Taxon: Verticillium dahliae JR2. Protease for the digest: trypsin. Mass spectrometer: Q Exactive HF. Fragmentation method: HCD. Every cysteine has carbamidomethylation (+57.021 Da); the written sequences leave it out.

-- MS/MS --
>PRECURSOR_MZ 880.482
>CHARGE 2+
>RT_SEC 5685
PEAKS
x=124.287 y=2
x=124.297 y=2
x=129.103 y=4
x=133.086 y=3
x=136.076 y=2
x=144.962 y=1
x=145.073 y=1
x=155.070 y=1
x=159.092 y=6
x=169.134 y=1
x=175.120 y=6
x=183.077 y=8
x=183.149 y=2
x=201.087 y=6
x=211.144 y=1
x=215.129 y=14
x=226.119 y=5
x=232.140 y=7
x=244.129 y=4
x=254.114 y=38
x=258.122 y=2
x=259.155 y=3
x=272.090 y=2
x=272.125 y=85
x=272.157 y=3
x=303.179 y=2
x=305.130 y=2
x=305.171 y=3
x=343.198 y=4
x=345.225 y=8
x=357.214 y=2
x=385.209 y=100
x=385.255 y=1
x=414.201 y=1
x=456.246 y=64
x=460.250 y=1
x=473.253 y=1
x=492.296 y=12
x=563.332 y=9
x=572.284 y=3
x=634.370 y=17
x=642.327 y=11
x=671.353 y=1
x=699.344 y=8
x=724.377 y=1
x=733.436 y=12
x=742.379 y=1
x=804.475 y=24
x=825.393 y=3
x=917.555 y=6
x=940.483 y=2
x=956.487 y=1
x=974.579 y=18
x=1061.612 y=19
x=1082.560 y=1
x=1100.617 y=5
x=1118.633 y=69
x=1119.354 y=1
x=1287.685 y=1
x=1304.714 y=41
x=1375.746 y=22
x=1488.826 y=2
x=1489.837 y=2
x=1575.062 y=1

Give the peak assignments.
175.120 = y1 +R, 232.140 = y2 +G, 345.225 = y3 +L, 492.296 = y4 +F, 563.332 = y5 +A, 634.370 = y6 +A, 733.436 = y7 +V, 804.475 = y8 +A, 917.555 = y9 +I, 974.579 = y10 +G, 1061.612 = y11 +S, 1118.633 = y12 +G, 1304.714 = y13 +W, 1375.746 = y14 +A, 1488.826 = y15 +L, 201.087 = b2 +[Acetyl]-AS, 272.125 = b3 +A, 385.209 = b4 +L, 456.246 = b5 +A, 642.327 = b6 +W, 699.344 = b7 +G, 956.487 = b10 +SGI, 1100.617 = y12-H2O, 1287.685 = y13-NH3, 183.077 = b2-H2O, 254.114 = b3-H2O, 825.393 = b9-H2O, 244.129 = a3, 357.214 = a4, 671.353 = a7, 258.122 = int. AW, 343.198 = int. SALA, 159.092 = immonium W, 1489.837 = y15 isotope

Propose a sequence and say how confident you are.
[Acetyl]-ASALAWGSGIAVAAFLGR [99%]